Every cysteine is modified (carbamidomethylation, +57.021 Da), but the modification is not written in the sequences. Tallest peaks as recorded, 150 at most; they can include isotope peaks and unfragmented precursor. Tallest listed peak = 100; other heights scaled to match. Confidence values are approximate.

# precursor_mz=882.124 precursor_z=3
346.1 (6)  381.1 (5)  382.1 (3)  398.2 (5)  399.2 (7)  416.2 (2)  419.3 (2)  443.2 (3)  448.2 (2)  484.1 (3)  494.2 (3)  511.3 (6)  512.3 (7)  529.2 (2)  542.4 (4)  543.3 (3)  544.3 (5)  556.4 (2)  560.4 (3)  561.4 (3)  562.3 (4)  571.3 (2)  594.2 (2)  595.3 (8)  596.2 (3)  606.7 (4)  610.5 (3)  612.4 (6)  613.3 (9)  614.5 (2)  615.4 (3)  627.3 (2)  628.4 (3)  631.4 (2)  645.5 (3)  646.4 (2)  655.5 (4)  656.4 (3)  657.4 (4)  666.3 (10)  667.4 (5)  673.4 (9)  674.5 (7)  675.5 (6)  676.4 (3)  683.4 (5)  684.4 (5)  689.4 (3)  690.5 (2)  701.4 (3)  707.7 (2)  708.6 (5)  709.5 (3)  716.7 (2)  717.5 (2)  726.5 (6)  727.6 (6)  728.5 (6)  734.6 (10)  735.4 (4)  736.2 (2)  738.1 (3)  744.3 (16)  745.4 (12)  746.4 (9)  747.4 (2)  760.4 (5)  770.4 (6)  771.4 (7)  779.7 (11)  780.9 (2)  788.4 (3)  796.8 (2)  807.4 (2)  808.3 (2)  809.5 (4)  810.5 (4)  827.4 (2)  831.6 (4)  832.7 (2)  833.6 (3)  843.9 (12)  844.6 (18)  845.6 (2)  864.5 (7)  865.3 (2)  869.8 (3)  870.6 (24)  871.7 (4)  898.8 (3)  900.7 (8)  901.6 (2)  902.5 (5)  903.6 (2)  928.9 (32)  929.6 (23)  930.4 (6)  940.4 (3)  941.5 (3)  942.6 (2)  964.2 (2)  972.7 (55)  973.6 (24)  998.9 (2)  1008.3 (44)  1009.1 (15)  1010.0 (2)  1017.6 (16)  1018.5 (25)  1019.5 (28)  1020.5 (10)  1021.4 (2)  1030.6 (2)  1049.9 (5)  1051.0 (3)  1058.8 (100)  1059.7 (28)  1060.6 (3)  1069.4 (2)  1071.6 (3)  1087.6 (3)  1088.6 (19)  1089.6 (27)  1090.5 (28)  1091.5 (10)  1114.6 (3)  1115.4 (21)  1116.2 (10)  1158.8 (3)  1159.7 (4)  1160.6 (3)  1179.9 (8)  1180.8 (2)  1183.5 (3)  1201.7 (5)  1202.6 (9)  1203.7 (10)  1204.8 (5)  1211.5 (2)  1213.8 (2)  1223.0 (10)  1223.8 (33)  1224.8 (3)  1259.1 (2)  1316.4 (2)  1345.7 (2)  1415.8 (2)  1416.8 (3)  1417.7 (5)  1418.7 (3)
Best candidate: QASEITASGIEAAAN(deam)AAGQAAAQAASGKK, 50% or QASEITASGIEAAANAAGQ(deam)AAAQAASGKK, 40%
Too few site-determining ions to place the modification firmly.
Fragment annotation (top candidate):
419.3	y4
529.2	b5
613.3	b6-NH3
614.5	b6-NH3+i
689.4	y7
701.4	b7
744.3	y17^2 or b16^2
760.4	y8
779.7	y18^2 or b17^2
788.4	b8
831.6	y9
832.7	y9+i
843.9	y19^2
902.5	y10
903.6	y10+i
928.9	y21^2
972.7	y22^2
1008.3	y23^2
1030.6	y11
1058.8	y24^2
1115.4	y25^2
1179.9	y26^2
1223.0	y27^2

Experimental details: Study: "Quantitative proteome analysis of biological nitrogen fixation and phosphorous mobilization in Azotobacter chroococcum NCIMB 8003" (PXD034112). Experimental condition: organism: Azotobacter chroococcum; strain: NCIMB 8003; material: cells. Enzyme: trypsin. Mass spectrometer Orbitrap Fusion, fragmentation CID. Fragment tolerance: 0.5 m/z.